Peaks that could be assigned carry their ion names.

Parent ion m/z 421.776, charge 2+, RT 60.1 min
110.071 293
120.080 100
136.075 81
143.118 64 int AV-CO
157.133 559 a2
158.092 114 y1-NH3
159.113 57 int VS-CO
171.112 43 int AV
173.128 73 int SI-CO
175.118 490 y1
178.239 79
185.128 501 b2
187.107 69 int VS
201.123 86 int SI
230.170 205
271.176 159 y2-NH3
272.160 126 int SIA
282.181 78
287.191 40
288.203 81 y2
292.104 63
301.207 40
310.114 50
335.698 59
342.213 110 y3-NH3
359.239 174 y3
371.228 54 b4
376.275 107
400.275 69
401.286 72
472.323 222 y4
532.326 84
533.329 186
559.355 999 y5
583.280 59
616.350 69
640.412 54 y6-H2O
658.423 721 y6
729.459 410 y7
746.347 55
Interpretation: LAVSIALR
Posterior probability: 99%
Mods: none; Molecular formula: C38H71N11O10; Monoisotopic mass: 841.5385 Da; Intensity explained: 74%; Bond coverage: 7 of 7; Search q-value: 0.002; From protein: Acyl-coenzyme A oxidase (ACOX3, A0ABI7Z2U2); Position in protein: 321-328; Taxon: Felis catus; Neutral mass: 841.537 Da; Stretches of unproven order: none

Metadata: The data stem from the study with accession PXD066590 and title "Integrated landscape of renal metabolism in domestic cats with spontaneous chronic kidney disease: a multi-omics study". The analysed material came from Felis catus. Sample conditions: material: kidney cortex. Proteolytic enzyme: trypsin. MS used: Orbitrap Fusion Lumos.